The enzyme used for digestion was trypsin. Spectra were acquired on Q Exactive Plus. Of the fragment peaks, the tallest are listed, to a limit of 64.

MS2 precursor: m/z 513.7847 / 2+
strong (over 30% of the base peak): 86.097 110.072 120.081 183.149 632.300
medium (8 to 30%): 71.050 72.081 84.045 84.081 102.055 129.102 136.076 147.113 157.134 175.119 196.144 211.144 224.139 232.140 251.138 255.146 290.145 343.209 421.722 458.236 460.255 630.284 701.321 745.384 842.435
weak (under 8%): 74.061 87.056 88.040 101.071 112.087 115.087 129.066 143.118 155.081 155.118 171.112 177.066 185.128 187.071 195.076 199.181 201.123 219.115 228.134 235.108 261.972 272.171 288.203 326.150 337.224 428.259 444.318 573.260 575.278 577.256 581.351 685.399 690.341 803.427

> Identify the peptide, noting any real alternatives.
ALPLGDVEGR [secure, 99%]

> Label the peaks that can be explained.
- immonium V, 72.081
- immonium E-18, 84.045
- immonium L/I, 86.097
- immonium D, 88.040
- immonium E, 102.055
- immonium R-17, 112.087
- a2, 157.134
- y1, 175.119
- b2, 185.128
- y2, 232.140
- y8(2+), 421.722
- y4, 460.255
- y5, 575.278
- y6, 632.300
- y7, 745.384
- y8, 842.435